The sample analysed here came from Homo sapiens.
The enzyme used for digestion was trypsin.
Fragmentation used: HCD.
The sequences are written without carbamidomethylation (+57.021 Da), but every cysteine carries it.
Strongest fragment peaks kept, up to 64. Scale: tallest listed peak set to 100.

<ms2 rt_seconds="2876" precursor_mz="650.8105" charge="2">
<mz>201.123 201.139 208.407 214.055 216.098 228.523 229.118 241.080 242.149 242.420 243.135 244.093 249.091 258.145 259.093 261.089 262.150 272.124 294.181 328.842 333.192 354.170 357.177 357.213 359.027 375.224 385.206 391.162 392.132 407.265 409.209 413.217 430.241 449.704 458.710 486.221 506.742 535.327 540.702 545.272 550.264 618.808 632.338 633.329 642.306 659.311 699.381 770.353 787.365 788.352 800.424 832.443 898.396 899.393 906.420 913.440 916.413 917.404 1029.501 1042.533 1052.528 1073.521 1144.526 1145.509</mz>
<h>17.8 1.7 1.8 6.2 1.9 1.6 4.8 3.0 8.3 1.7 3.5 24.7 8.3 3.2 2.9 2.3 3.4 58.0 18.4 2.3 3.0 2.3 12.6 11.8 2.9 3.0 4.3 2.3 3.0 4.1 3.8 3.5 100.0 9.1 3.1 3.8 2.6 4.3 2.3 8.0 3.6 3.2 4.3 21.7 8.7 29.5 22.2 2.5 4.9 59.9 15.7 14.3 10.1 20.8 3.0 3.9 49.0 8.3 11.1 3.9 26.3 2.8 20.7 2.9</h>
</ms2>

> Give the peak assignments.
int(DL-CO) 201.123, int(EN-CO) 216.098, int(DL) 229.118, int(LQ) 242.149, int(EN) 244.093, y2 262.150, b3 272.124, y3 333.192, int(DLQ) 357.177, a4 357.213, b4 385.206, y4-NH3 413.217, y4 430.241, y8-H2O^2+ 449.704, y8^2+ 458.710, int(DLQE) 486.221, y9-NH3^2+ 506.742, y5 545.272, b6 642.306, y6 659.311, y7-H2O 770.353, y7 788.352, y8-H2O 898.396, y8-NH3 899.393, y8 916.413, y9 1029.501, y10 1144.526

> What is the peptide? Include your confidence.
GVDLQENN[+0.9840]PASR
Estimated probability: 98%

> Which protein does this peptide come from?
Ras-related protein Rab-5C (RAB5C, P51148), residues 199 to 210.